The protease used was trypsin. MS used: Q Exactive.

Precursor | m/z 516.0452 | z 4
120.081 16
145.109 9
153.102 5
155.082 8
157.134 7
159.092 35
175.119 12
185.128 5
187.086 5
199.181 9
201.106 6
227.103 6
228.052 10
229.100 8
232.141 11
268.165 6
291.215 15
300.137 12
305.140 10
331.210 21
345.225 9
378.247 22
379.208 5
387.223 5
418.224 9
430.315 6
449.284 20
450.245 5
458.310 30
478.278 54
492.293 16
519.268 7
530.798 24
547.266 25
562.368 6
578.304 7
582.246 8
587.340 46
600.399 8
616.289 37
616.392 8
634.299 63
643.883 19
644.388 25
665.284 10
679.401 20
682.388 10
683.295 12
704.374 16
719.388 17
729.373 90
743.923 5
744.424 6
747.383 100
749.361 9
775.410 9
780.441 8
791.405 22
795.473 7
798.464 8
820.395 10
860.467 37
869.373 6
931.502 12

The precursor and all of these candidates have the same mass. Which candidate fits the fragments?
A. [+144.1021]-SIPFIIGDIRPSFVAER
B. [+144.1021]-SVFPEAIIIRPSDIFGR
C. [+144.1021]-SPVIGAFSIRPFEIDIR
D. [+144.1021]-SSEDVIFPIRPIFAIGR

Answer: B
Looking at matched b and y ions, we get 3 for A, 14 for B, 2 for C and 5 for D.

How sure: confident, 99%
Ions assigned: 120.081 immonium F; 145.109 whole tag; 175.119 y1; 232.141 b1; 331.210 b2; 379.208 y3; 478.278 b3; 492.293 y4; 530.798 y9++; 587.340 y10++; 643.883 y11++; 644.388 y11++ iso1; 679.401 y12++; 704.374 b5; 743.923 y13++; 744.424 y13++ iso1; 775.410 b6; 791.405 y7